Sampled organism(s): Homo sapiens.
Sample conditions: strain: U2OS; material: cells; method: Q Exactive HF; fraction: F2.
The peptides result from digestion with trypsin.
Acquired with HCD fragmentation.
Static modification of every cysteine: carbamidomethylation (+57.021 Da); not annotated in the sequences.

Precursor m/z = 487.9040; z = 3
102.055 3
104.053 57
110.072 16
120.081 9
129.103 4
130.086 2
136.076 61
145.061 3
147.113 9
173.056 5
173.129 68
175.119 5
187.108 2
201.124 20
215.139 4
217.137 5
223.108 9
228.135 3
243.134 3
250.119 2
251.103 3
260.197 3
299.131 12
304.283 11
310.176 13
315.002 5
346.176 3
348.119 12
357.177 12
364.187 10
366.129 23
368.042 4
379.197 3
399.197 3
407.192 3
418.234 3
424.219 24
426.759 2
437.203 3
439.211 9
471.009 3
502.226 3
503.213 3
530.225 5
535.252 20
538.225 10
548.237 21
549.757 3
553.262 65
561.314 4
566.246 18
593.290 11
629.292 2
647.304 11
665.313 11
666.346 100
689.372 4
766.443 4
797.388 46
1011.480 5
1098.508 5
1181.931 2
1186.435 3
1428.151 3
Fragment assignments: 147.113: y1; 310.176: y2; 424.219: y3; 553.262: y4; 666.346: y5; 797.388: y6; 399.197: y6²⁺; 1011.480: y8; 1098.508: y9; 549.757: y9²⁺; 201.124: b2; 364.187: b3; 566.246: b5; 665.313: b6; 129.103: y1-H2O; 130.086: y1-NH3; 407.192: y3-NH3; 535.252: y4-H2O; 346.176: b3-H2O; 548.237: b5-H2O; 647.304: b6-H2O; 173.129: a2; 215.139: int. LE-CO; 223.108: int. YS-CO; 243.134: int. LE; 251.103: int. YS; 348.119: int. YSD-H2O; 357.177: int. LEN; 366.129: int. YSD; 102.055: E immonium; 104.053: M immonium; 136.076: Y immonium
Best match: SLYSDVMLENYK 99%
Calculated monoisotopic mass: 1460.6857 Da; Error: +3.0 ppm; From protein: Zinc finger protein 426 (ZNF426, Q9BUY5); Residues: 65-76; Protein's organism: Homo sapiens; Measured neutral mass: 1460.690 Da